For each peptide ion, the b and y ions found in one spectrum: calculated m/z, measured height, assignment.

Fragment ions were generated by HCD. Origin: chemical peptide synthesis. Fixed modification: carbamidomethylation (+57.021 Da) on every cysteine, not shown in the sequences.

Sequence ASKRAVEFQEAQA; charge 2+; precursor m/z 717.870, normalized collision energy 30
[159.08 37] <b2>
[218.11 741] <y2>
[289.15 247] <y3>
[418.19 74] <y4>
[443.27 123] <b4>
[445.25 62] <b8^2+>
[509.28 333] <b9^2+>
[514.31 86] <b5>
[546.25 49] <y5>
[573.80 790] <b10^2+>
[609.32 1000] <b11^2+>
[613.38 395] <b6>
[673.35 679] <b12^2+>
[682.35 74] <y12^2+>
[693.32 37] <y6>
[742.42 543] <b7>
[889.49 383] <b8>
[1017.55 519] <b9>
[1146.59 580] <b10>
[1148.57 111] <y10>
[1217.63 790] <b11>

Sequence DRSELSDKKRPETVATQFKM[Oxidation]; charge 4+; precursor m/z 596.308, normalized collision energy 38
[166.05 740] <y1>
[272.14 80] <b2>
[285.14 20] <y4^2+>
[294.15 630] <y2>
[301.15 120] <b5^2+>
[335.67 80] <y5^2+>
[344.67 30] <b6^2+>
[359.17 70] <b3>
[371.18 10] <y6^2+>
[405.89 30] <b10^3+>
[441.22 530] <y3>
[481.25 150] <b12^3+>
[488.21 670] <b4>
[514.93 340] <b13^3+>
[527.29 120] <y13^3+>
[530.28 40] <b9^2+>
[547.96 460] <b14^3+>
[565.63 90] <y14^3+>
[569.28 180] <y4>
[571.64 470] <b15^3+>
[594.65 20] <y15^3+>
[601.29 280] <b5>
[605.32 400] <b16^3+>
[608.33 130] <b10^2+>
[632.34 30] <y16^3+>
[648.00 120] <b17^3+>
[662.34 30] <y11^2+>
[670.32 390] <y5>
[688.33 230] <b6>
[697.03 40] <b18^3+>
[704.36 20] <y18^3+>
[721.37 190] <b12^2+>
[726.39 90] <y12^2+>
[741.36 280] <y6>
[771.90 240] <b13^2+>
[790.43 40] <y13^2+>
[803.35 1000] <b7>
[821.43 390] <b14^2+>
[840.43 30] <y7>
[847.95 80] <y14^2+>
[856.95 420] <b15^2+>
[891.46 20] <y15^2+>
[907.47 170] <b16^2+>
[931.45 50] <b8>
[941.48 20] <y8>
[971.50 390] <b17^2+>
[1045.04 30] <b18^2+>

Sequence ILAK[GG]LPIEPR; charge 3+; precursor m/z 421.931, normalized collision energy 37
[175.12 140] <y1>
[227.18 120] <b2>
[272.17 810] <y2>
[298.21 20] <b3>
[306.18 70] <y5^2+>
[401.21 120] <y3>
[514.30 180] <y4>
[540.35 60] <b4>
[611.35 1000] <y5>
[724.44 260] <y6>
[966.57 30] <y7>
[1037.61 10] <y8>

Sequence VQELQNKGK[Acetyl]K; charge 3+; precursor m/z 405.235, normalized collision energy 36
[147.11 940] <y1>
[228.13 560] <b2>
[317.22 560] <y2>
[374.24 1000] <y3>
[502.33 310] <y4>
[616.38 600] <y5>
[744.44 110] <y6>
[857.52 120] <y7>

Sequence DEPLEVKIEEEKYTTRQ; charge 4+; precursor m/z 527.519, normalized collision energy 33
[147.08 190] <y1>
[245.08 420] <b2>
[303.18 20] <y2>
[334.67 40] <y5^2+>
[342.13 10] <b3>
[398.72 80] <y6^2+>
[404.23 90] <y3>
[432.89 10] <y10^3+>
[462.76 30] <b8^2+>
[463.24 100] <y7^2+>
[475.58 30] <y11^3+>
[505.27 270] <y4>
[508.61 70] <y12^3+>
[527.28 180] <b9^2+>
[527.76 190] <y8^2+>
[551.62 100] <y13^3+>
[589.32 300] <y14^3+>
[592.28 110] <y9^2+>
[621.67 1000] <y15^3+>
[648.83 150] <y10^2+>
[654.33 10] <b16^3+>
[668.34 310] <y5>
[712.87 160] <y11^2+>
[762.41 150] <y12^2+>
[796.43 50] <y6>
[826.93 260] <y13^2+>
[883.47 130] <y14^2+>
[925.47 30] <y7>
[1054.52 20] <y8>
[1183.56 30] <y9>
[1296.64 10] <y10>

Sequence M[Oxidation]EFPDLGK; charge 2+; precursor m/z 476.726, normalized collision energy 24
[147.11 70] <y1>
[204.13 200] <y2>
[265.15 20] <y5^2+>
[277.09 420] <b2>
[317.22 370] <y3>
[338.69 50] <y6^2+>
[424.15 410] <b3>
[432.25 70] <y4>
[529.30 1000] <y5>
[636.23 70] <b5>
[676.37 690] <y6>
[749.32 30] <b6>
[805.41 150] <y7>
[806.34 10] <b7>

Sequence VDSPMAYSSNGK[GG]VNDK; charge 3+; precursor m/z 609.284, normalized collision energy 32
[147.11 270] <y1>
[215.10 1000] <b2>
[262.14 170] <y2>
[302.13 150] <b3>
[376.18 470] <y3>
[387.71 50] <y6^2+>
[475.25 540] <y4>
[531.76 140] <y9^2+>
[601.27 100] <b6>
[613.29 70] <y10^2+>
[648.81 120] <y11^2+>
[714.33 80] <y12^2+>
[717.39 160] <y5>
[762.86 500] <y13^2+>
[774.41 500] <y6>
[806.38 160] <y14^2+>
[888.45 260] <y7>
[975.49 480] <y8>
[1062.52 870] <y9>
[1225.58 620] <y10>
[1296.62 490] <y11>
[1427.66 120] <y12>

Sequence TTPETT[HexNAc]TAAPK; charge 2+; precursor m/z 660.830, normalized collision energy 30
[203.10 310] <b2>
[244.17 110] <y2>
[315.20 50] <y3>
[386.24 50] <y4>
[429.20 30] <b4>
[487.29 40] <y5>
[530.25 20] <b5>
[559.78 200] <y9^2+>
[791.41 20] <y6>
[892.46 60] <y7>
[1021.50 30] <y8>
[1118.56 1000] <y9>

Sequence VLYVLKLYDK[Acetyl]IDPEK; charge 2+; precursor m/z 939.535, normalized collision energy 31
[147.11 120] <y1>
[213.16 300] <b2>
[276.16 50] <y2>
[373.21 1000] <y3>
[376.22 590] <b3>
[475.29 260] <b4>
[488.24 140] <y4>
[601.32 50] <y5>
[771.42 210] <y6>
[829.55 160] <b7>
[833.46 150] <y13^2+>
[886.45 80] <y7>
[1049.52 280] <y8>
[1107.64 70] <b9>
[1162.60 490] <y9>
[1290.69 380] <y10>
[1403.78 280] <y11>
[1502.85 50] <y12>
[1505.86 150] <b12>

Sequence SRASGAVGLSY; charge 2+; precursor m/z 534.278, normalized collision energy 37
[182.08 1000] <y1>
[244.14 40] <b2>
[265.64 20] <b6^2+>
[269.11 800] <y2>
[315.18 40] <b3>
[343.68 20] <b8^2+>
[402.21 20] <b4>
[443.74 10] <b10^2+>
[459.23 30] <b5>
[530.27 350] <b6>
[629.34 170] <b7>
[686.36 880] <b8>
[799.44 210] <b9>
[886.47 60] <b10>

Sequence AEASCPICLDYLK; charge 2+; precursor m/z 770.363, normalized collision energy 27
[147.11 40] <y1>
[201.09 290] <b2>
[260.20 30] <y2>
[272.12 160] <b3>
[359.16 80] <b4>
[423.26 50] <y3>
[511.27 110] <y8^2+>
[519.19 70] <b5>
[538.29 60] <y4>
[591.29 200] <y9^2+>
[634.80 20] <y10^2+>
[651.37 50] <y5>
[670.32 40] <y11^2+>
[729.32 10] <b7>
[811.40 150] <y6>
[924.49 50] <y7>
[1021.54 1000] <y8>
[1181.57 190] <y9>
[1268.60 170] <y10>
[1339.64 120] <y11>

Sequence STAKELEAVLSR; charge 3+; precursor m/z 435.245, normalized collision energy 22
[175.12 50] <y1>
[188.12 50] <y3^2+>
[189.09 160] <b2>
[237.66 100] <y4^2+>
[262.15 250] <y2>
[273.17 70] <y5^2+>
[375.24 1000] <y3>
[380.20 110] <b7^2+>
[415.72 120] <b8^2+>
[465.25 30] <b9^2+>
[474.30 360] <y4>
[517.26 50] <b5>
[522.81 40] <y9^2+>
[545.34 450] <y5>
[558.32 440] <y10^2+>
[608.85 50] <y11^2+>
[630.35 140] <b6>
[674.38 70] <y6>
[759.39 240] <b7>
[787.47 20] <y7>
[830.43 440] <b8>
[916.51 40] <y8>
[929.49 80] <b9>

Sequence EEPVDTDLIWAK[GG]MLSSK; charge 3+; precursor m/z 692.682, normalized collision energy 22
[147.11 19] <y1>
[234.14 19] <y2>
[259.09 212] <b2>
[321.18 58] <y3>
[439.74 38] <y7^2+>
[532.78 154] <y8^2+>
[565.30 19] <y5>
[703.38 58] <y11^2+>
[753.90 115] <y12^2+>
[807.44 58] <y6>
[811.42 346] <y13^2+>
[860.95 96] <y14^2+>
[878.48 58] <y7>
[909.48 1000] <y15^2+>
[1012.48 58] <b9>
[1064.56 58] <y8>